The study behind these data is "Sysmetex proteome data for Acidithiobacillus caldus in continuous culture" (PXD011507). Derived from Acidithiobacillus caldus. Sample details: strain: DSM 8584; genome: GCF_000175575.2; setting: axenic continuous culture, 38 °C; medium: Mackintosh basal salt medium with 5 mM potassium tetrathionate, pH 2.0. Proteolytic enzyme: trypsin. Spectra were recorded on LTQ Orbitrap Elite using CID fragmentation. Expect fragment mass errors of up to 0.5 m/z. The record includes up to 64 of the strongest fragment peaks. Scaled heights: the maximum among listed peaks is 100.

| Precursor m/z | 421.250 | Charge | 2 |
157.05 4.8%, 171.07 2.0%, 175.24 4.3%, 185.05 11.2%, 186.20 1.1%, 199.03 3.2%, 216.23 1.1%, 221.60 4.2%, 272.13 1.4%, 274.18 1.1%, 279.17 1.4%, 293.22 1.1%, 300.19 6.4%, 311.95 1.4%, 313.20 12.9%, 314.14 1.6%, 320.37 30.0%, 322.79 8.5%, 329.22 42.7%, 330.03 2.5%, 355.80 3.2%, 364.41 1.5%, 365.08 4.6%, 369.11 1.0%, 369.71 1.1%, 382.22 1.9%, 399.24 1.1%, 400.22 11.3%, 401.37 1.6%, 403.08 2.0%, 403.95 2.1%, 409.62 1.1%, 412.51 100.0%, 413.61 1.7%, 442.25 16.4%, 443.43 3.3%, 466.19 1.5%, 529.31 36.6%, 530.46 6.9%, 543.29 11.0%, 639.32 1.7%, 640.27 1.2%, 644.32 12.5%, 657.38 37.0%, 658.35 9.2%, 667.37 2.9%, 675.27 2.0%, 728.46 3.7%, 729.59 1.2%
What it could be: {"LAQSPAVR": 0.99}
Modifications: none; Cleavages seen: 5 of 7; Precursor neutral mass: 840.485 Da; Order taken from the database: P5-V7
Peak labels: p-H2O^2+ (412.51), y6^2+ (329.22), y6 (657.38), y5 (529.31), y6-H2O^2+ (320.37), y4 (442.25), b3 (313.20), b4 (400.22), b2 (185.05), y6 M+1 (658.35), y5 M+1 (530.46), y1 (175.24), y4^2+ (221.60), y7 (728.46), y4 M+1 (443.43), y7-H2O^2+ (355.80), b7 (667.37), b4 M+1 (401.37), y7 M+1 (729.59)